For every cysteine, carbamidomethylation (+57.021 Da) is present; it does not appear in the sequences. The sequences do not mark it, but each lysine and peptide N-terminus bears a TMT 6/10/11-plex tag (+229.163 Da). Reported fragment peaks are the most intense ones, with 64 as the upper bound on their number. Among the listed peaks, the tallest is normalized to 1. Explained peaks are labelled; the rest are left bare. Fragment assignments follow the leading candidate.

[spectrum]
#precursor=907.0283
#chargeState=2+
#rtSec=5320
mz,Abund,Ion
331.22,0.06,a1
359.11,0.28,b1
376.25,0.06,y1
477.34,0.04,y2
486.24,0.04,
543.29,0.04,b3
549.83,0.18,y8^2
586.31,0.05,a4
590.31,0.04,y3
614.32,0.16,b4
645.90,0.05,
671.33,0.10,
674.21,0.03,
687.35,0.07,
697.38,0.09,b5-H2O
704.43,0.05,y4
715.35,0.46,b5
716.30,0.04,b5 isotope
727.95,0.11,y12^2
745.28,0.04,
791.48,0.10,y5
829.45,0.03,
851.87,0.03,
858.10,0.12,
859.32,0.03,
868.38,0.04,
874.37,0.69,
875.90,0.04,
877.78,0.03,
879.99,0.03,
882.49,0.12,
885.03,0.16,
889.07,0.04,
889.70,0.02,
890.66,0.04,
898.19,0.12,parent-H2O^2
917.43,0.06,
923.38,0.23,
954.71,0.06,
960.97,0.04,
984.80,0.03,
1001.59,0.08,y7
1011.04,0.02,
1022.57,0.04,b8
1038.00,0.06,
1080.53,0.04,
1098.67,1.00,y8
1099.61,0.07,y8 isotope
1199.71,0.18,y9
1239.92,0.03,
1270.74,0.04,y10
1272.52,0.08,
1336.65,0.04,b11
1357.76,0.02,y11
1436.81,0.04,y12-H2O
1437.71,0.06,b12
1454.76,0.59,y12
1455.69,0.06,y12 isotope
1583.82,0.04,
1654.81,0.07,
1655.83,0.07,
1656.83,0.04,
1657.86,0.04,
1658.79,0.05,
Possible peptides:
  EPSATPPISNLTK	0.99
PTMs: only the fixed ones | Calculated monoisotopic mass: 1812.0399 Da | Intensity explained: 60% | Bond coverage: 11 of 12 | Protein: CAP-Gly domain-containing linker protein 1 (CLIP1, P30622) | Protein positions: 178-190 | Protein's organism: Homo sapiens | Observed mass: 1812.042 Da | Stretches of unproven order: P7-I8

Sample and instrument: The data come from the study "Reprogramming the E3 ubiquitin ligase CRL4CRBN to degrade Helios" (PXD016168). In terms of species, the sample is from Homo sapiens. Experimental condition: run type: fraction series; strain: Jurkat; material: cells; health: T-cell acute lymphoblastic leukemia cell line; time: 4 hours; tmt channels: vehicle (DMSO) x3, ALV1 1 µM, ALV2 1 µM; fraction: 1. Proteins were cut into peptides with trypsin. Fragmentation: CID; instrument: Orbitrap Fusion Lumos. The fragment scans are low resolution (about ±0.5 m/z).